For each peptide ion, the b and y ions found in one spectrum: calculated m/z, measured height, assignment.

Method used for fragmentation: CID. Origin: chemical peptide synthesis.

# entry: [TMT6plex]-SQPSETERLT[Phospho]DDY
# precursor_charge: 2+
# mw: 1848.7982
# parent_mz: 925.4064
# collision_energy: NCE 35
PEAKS
317.202 | 6 [b1]
412.135 | 1 [y3]
431.671 | 2 [y6^2]
445.261 | 31 [b2]
542.314 | 7 [b3]
546.716 | 2 [y8^2]
572.793 | 32 [b8^2]
593.149 | 3 [y4]
611.237 | 6 [y9^2]
629.335 | 14 [b9^2]
629.346 | 9 [b4]
654.753 | 3 [y10^2]
703.280 | 7 [y11^2]
706.233 | 7 [y5]
719.842 | 24 [b10^2]
758.388 | 33 [b5]
767.309 | 12 [y12^2]
777.356 | 100 [b11^2]
834.869 | 89 [b12^2]
859.436 | 30 [b6]
862.334 | 40 [y6]
988.478 | 11 [b7]
991.377 | 53 [y7]
1092.425 | 6 [y8]
1144.580 | 11 [b8]
1221.467 | 3 [y9]
1257.664 | 1 [b9]
1308.499 | 13 [y10]
1405.552 | 20 [y11]
1438.678 | 1 [b10]
1533.610 | 2 [y12]
//

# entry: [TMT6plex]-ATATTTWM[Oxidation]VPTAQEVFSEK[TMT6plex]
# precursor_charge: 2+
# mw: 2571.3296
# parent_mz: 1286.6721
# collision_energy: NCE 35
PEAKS
376.276 | 2 [y1]
402.255 | 2 [b2]
473.292 | 4 [b3]
505.318 | 2 [y2]
574.340 | 6 [b4]
592.350 | 9 [y3]
675.387 | 6 [b5]
732.401 | 3 [y11^2]
739.419 | 11 [y4]
776.435 | 14 [b6]
838.487 | 9 [y5]
949.482 | 1 [y14^2]
962.514 | 15 [b7]
967.530 | 6 [y6]
1095.588 | 7 [y7]
1109.550 | 24 [b8]
1166.625 | 7 [y8]
1208.618 | 39 [b9]
1267.673 | 2 [y9]
1364.726 | 100 [y10]
1406.719 | 1 [b11]
1463.794 | 20 [y11]
1477.756 | 2 [b12]
1605.814 | 2 [b13]
1610.830 | 9 [y12]
1734.857 | 3 [b14]
1796.909 | 6 [y13]
1833.925 | 6 [b15]
1897.957 | 4 [y14]
1980.994 | 2 [b16]
1999.004 | 2 [y15]
//

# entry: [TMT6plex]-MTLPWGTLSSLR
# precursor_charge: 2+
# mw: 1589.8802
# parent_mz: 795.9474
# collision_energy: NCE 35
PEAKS
361.211 | 16 [b1]
375.235 | 1 [y3]
462.267 | 38 [y4]
508.780 | 3 [y9^2]
575.351 | 47 [y5]
672.395 | 3 [b4]
676.399 | 3 [y6]
733.420 | 9 [y7]
858.474 | 8 [b5]
915.496 | 4 [b6]
919.500 | 6 [y8]
1016.552 | 100 [y9]
1129.636 | 20 [y10]
1216.660 | 6 [b9]
1230.684 | 26 [y11]
1303.692 | 2 [b10]
1416.776 | 4 [b11]
//

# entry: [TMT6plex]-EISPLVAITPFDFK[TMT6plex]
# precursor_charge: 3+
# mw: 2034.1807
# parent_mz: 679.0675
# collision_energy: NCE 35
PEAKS
359.213 | 4 [b1]
376.276 | 36 [y1]
441.750 | 68 [y5^2]
472.297 | 6 [b2]
492.274 | 34 [y6^2]
523.344 | 17 [y2]
548.816 | 9 [y7^2]
559.329 | 9 [b3]
584.334 | 15 [y8^2]
633.868 | 9 [y9^2]
638.371 | 25 [y3]
656.382 | 4 [b4]
690.410 | 4 [y10^2]
738.937 | 6 [y11^2]
769.466 | 11 [b5]
782.453 | 2 [y12^2]
785.440 | 9 [y4]
838.995 | 8 [y13^2]
868.534 | 17 [b6]
882.492 | 100 [y5]
939.571 | 45 [b7]
983.540 | 28 [y6]
1052.655 | 9 [b8]
1153.703 | 17 [b9]
//

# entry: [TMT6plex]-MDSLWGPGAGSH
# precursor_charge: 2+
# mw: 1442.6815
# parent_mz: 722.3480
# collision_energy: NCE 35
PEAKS
243.109 | 6 [y2]
300.130 | 18 [y3]
361.211 | 6 [b1]
371.167 | 6 [y4]
384.675 | 3 [y8^2]
428.189 | 12 [y5]
476.238 | 52 [b2]
484.733 | 6 [y10^2]
525.242 | 70 [y6]
542.246 | 6 [y11^2]
563.270 | 55 [b3]
582.263 | 76 [y7]
676.354 | 67 [b4]
768.342 | 39 [y8]
862.433 | 100 [b5]
881.426 | 27 [y9]
919.455 | 79 [b6]
968.458 | 24 [y10]
1016.507 | 6 [b7]
1073.529 | 12 [b8]
1083.485 | 9 [y11]
1144.566 | 36 [b9]
1201.587 | 21 [b10]
1288.619 | 55 [b11]
//

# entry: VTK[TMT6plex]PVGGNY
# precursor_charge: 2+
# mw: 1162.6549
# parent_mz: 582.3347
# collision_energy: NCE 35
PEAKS
201.123 | 1 [b2]
296.124 | 5 [y2]
353.146 | 3 [y3]
410.167 | 7 [y4]
434.776 | 4 [b7^2]
482.277 | 36 [y7^2]
491.798 | 34 [b8^2]
509.235 | 1 [y5]
532.801 | 4 [y8^2]
558.381 | 100 [b3]
606.288 | 94 [y6]
655.434 | 1 [b4]
754.502 | 17 [b5]
811.524 | 8 [b6]
868.545 | 7 [b7]
963.546 | 4 [y7]
//

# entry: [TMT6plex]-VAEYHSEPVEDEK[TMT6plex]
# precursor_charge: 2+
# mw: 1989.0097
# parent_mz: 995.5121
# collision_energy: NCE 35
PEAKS
329.239 | 7 [b1]
376.276 | 13 [y1]
400.276 | 9 [b2]
505.318 | 48 [y2]
529.318 | 39 [b3]
620.345 | 13 [y3]
621.322 | 3 [b9^2]
649.825 | 2 [y9^2]
692.382 | 36 [b4]
731.357 | 3 [y10^2]
749.388 | 10 [y4]
795.878 | 1 [y11^2]
807.878 | 1 [b12^2]
829.441 | 35 [b5]
831.396 | 9 [y12^2]
848.456 | 3 [y5]
916.473 | 34 [b6]
945.509 | 100 [y6]
1045.515 | 51 [b7]
1074.552 | 19 [y7]
1142.568 | 2 [b8]
1161.584 | 50 [y8]
1241.636 | 5 [b9]
1298.643 | 34 [y9]
1370.679 | 11 [b10]
1461.706 | 19 [y10]
1485.706 | 42 [b11]
1590.749 | 4 [y11]
1614.749 | 9 [b12]
1661.786 | 11 [y12]
//

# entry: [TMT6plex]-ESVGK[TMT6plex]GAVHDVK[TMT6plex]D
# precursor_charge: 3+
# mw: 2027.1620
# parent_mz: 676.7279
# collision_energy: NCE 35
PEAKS
359.213 | 8 [b1]
421.732 | 7 [y5^2]
446.245 | 4 [b2]
471.266 | 3 [y6^2]
480.300 | 9 [b5^2]
491.303 | 10 [y2]
508.811 | 15 [b6^2]
535.296 | 4 [y8^2]
544.329 | 36 [b7^2]
545.313 | 12 [b3]
590.371 | 57 [y3]
593.863 | 52 [b8^2]
602.335 | 8 [b4]
662.393 | 31 [b9^2]
705.398 | 19 [y4]
713.925 | 2 [y9^2]
719.906 | 100 [b10^2]
742.435 | 9 [y10^2]
769.441 | 14 [b11^2]
791.969 | 14 [y11^2]
835.486 | 23 [y12^2]
842.457 | 30 [y5]
941.525 | 7 [y6]
959.593 | 2 [b5]
1012.562 | 1 [y7]
1016.614 | 1 [b6]
1069.584 | 4 [y8]
1087.651 | 4 [b7]
1186.720 | 5 [b8]
//